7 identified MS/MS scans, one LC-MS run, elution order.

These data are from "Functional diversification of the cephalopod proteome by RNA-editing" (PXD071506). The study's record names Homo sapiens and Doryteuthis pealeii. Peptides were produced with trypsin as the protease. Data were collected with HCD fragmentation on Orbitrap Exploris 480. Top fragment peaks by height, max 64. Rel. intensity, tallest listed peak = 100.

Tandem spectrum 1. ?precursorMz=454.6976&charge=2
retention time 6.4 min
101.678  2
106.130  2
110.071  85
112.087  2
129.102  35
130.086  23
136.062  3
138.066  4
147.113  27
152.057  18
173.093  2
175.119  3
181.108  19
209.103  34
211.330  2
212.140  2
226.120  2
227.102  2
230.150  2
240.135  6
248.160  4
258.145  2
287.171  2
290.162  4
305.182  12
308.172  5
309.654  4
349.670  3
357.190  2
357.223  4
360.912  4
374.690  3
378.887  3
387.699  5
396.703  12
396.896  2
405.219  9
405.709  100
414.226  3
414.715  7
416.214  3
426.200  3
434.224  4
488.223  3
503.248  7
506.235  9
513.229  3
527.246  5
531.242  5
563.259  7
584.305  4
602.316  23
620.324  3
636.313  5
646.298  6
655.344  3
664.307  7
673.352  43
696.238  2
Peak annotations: 405.709 precursor-H3PO4²⁺, 110.071 imm(H), 673.352 y7-H3PO4, 129.102 y1-H2O, 209.103 b2, 147.113 y1, 130.086 y1-NH3, 602.316 y6-H3PO4, 181.108 a2, 305.182 y3, 506.235 b5-H3PO4, 503.248 y5-H3PO4, 664.307 b7-H3PO4, 563.259 b6-H3PO4, 308.172 b3, 290.162 b3-H2O, 434.224 y4, 248.160 y2, 416.214 y4-H2O, 230.150 y2-H2O, 287.171 y3-H2O
Ranked matches:
  HAVS[+79.9663]EGTK | confident
Error: +0.6 ppm
Bond coverage: 6 of 7

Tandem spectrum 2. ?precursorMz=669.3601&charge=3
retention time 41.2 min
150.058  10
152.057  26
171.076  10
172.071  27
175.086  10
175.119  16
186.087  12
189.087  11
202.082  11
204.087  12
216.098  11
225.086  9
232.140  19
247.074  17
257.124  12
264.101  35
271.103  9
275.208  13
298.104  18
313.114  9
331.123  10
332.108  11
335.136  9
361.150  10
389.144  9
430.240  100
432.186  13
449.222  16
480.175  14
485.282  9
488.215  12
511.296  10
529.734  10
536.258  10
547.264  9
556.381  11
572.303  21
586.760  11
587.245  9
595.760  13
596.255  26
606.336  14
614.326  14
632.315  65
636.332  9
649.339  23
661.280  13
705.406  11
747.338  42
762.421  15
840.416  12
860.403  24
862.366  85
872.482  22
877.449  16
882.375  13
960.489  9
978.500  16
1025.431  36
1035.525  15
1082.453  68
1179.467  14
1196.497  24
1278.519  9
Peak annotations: 872.482 y8, 572.303 y11²⁺, 978.500 b10, 1035.525 b11, 606.336 b6, 275.208 y2, 186.087 b2, 556.381 y5, 705.406 b7, 960.489 b10-H2O
Ranked matches:
  QGHIVAVTGDGVNDSPALKK | fairly confident
Error: -0.4 ppm
Bond coverage: 9 of 19

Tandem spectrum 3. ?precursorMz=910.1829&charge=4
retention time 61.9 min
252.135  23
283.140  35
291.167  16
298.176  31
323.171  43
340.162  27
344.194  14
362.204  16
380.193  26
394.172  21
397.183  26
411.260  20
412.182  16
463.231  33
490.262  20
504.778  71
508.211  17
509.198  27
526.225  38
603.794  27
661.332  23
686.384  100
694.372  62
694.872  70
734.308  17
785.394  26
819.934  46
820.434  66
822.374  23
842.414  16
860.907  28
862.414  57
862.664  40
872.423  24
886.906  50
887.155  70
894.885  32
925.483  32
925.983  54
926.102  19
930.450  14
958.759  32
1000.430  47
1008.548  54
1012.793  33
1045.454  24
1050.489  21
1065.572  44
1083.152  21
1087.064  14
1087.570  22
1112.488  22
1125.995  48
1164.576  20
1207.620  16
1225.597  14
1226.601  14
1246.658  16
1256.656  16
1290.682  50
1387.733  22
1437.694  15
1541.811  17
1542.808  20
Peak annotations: 686.384 y6, 504.778 y9²⁺, 694.872 y13²⁺ iso1, 820.434 y16²⁺ iso1, 694.372 y13²⁺, 925.983 y19²⁺ iso1, 1008.548 y9, 1290.682 y12, 819.934 y16²⁺, 1065.572 y10, 323.171 int(PPQ), 283.140 int(GPQ), 463.231 int(PGGPPG), 925.483 y19²⁺, 340.162 int(PQN), 397.183 int(GPQN), 380.193 int(GPPQ), 252.135 int(GPP), 1387.733 y13, 490.262 y4, 1542.808 y15 iso1, 1541.811 y15, 362.204 y3, 344.194 y3-H2O
Ranked matches:
  SGPQNPQAGPGGPPS[+79.9663]GPPQPGGPPGPPQGPPQPVQQSK | fairly confident
Error: -2.4 ppm
Bond coverage: 10 of 37

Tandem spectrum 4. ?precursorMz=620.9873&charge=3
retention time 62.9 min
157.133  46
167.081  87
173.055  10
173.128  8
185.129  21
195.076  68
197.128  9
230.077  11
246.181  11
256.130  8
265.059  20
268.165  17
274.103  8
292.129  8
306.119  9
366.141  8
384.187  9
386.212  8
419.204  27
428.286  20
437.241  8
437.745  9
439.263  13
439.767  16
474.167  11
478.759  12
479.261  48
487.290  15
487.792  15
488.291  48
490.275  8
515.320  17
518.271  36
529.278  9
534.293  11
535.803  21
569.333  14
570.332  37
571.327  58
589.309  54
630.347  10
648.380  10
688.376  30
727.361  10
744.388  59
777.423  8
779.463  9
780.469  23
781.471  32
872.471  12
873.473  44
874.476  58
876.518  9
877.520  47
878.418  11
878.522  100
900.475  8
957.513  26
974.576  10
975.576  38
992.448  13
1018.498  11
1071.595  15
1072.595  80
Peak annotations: 744.388 y7, 589.309 b6, 518.271 b5, 688.376 b7, 419.204 b4, 428.286 y4, 515.320 y5, 1018.498 b11, 727.361 y7-NH3, 630.347 y6, 306.119 b3, 490.275 a5, 386.212 b8-H2O²⁺, 900.475 y9
Ranked matches:
  [-17.0265]-QGHIVAVTGDGVNDSPALK | confident
Error: +1.3 ppm
Bond coverage: 11 of 18

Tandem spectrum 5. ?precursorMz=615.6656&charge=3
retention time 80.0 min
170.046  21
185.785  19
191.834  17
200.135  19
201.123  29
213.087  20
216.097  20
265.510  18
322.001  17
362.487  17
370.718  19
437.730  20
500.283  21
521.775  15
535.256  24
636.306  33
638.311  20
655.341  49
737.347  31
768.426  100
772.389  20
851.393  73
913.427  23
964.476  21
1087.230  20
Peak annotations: 768.426 b7, 851.393 y7, 655.341 b6, 636.306 y5, 737.347 y6, 201.123 a2, 535.256 y4, 964.476 y8, 638.311 b6-NH3, 216.097 int(NT)
Ranked matches:
  DLKPSNLLLNTTC[+57.0215]DLK | fairly confident
Error: +2.0 ppm
Bond coverage: 7 of 15

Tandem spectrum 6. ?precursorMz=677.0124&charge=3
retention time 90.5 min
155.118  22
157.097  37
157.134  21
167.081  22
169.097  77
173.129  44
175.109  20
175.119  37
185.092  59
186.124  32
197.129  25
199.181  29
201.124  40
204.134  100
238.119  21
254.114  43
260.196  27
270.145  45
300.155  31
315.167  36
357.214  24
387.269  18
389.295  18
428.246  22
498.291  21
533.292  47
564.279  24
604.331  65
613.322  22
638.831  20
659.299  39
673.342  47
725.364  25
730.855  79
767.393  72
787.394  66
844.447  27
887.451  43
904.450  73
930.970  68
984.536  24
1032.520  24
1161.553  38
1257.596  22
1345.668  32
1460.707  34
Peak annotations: 204.134 y2, 730.855 y13²⁺, 169.097 b2, 904.450 y8, 767.393 y7, 930.970 y17²⁺, 787.394 y14²⁺, 604.331 y6, 185.092 int(PS), 673.342 y12²⁺, 533.292 y5, 173.129 int(SL-CO), 887.451 y16²⁺, 201.124 int(SL), 1161.553 y10, 157.097 int(PS-CO), 315.167 y3-H2O, 1460.707 y13, 1345.668 y12, 186.124 y2-H2O, 300.155 int(LDA), 1032.520 y9, 613.322 int(PSSLLD), 428.246 y4-H2O, 167.081 int(PS-H2O), 1257.596 y11-NH3, 498.291 int(PSSLL), 238.119 b3-H2O
Ranked matches:
  APSSLLDALEQHYASLEGK | confident
Error: -0.5 ppm
Bond coverage: 12 of 18

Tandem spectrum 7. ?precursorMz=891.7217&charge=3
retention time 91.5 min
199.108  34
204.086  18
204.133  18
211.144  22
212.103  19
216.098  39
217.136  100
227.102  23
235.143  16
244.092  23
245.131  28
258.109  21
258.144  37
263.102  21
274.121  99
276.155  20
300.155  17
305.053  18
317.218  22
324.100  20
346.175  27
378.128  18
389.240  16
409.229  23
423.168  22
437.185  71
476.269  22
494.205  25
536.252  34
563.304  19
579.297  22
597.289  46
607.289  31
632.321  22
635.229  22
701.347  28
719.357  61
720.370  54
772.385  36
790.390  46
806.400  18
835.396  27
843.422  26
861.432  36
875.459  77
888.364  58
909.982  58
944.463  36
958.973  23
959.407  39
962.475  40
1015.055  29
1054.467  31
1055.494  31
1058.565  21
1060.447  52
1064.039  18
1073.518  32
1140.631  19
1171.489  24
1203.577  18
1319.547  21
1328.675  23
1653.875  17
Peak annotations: 274.121 b2, 437.185 b3, 719.357 y7-H3PO4, 888.364 y8, 720.370 b6, 1060.447 y10, 790.390 y8-H3PO4, 962.475 y10-H3PO4, 216.098 int(DQ-CO), 959.407 y9, 258.144 y2-H2O, 861.432 y9-H3PO4, 536.252 b4, 607.289 b5, 835.396 b7, 494.205 int(C[+57.0215]YVA), 1171.489 y11-NH3, 244.092 int(DQ), 423.168 int(C[+57.0215]YV), 632.321 y6-H3PO4, 579.297 a5, 476.269 y4, 1319.547 y12, 263.102 int(DF), 258.109 int(QE), 324.100 int(C[+57.0215]Y), 276.155 y2, 563.304 y5, 378.128 int(DFD), 300.155 int(ALD), 389.240 y3
Ranked matches:
  LC[+57.0215]YVALDFDQEMQTAASS[+79.9663]SSLEK | fairly confident
  LC[+57.0215]YVALDFDQEMQTAAS[+79.9663]SSSLEK | doubtful
Too few site-determining ions to place the modification firmly.
Error: +1.7 ppm
Bond coverage: 14 of 22